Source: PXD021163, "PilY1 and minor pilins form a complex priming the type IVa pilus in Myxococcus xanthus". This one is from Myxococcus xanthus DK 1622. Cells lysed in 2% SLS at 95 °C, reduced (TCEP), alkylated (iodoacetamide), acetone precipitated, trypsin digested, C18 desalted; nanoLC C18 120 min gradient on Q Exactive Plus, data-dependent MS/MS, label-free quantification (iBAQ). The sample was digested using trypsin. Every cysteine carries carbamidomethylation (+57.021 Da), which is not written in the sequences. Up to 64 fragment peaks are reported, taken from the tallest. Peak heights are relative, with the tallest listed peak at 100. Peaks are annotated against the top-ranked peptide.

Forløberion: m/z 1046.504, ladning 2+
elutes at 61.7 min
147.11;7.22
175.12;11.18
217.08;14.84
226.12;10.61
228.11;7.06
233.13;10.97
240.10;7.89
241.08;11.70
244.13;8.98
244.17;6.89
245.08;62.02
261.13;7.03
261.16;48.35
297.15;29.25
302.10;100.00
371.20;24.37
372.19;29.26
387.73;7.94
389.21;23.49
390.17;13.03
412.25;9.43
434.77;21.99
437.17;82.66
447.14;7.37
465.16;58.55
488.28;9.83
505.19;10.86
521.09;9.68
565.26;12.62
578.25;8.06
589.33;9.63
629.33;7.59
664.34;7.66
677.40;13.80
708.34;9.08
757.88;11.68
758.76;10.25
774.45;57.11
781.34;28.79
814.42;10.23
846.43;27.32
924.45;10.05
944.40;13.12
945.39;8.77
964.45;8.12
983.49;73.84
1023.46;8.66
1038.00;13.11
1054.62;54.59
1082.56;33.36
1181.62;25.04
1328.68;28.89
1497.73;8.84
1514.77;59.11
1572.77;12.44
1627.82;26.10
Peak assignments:
- 147.11: y1
- 261.16: y2
- 389.21: y3
- 488.28: y4
- 589.33: y5
- 846.43: y7
- 983.49: y8
- 1082.56: y9
- 1181.62: y10
- 1328.68: y11
- 1514.77: y13
- 757.88: y13++
- 1627.82: y14
- 814.42: y14++
- 245.08: b2
- 302.10: b3
- 465.16: b4
- 578.25: b5
- 244.13: y2-NH3
- 371.20: y3-H2O
- 372.19: y3-NH3
- 1497.73: y13-NH3
- 447.14: b4-H2O
- 964.45: b17-H2O++
- 217.08: a2
- 437.17: a4
- 1038.00: precursor-NH3++
Top hit: DEGYIGEFVVHEQTVQNK - almost certain, 99%
Formula: C92H138N24O32 | Intensity explained: 66% | Cleavages seen: 14 of 17 | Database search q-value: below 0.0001 | Protein: Small ribosomal subunit protein uS8 (rpsH, Q1D761) | Organism: Myxococcus xanthus | Precursor neutral mass: 2090.993 Da | Order not fixed by the main ion series: D1-E2, G6-E7, E12-Q13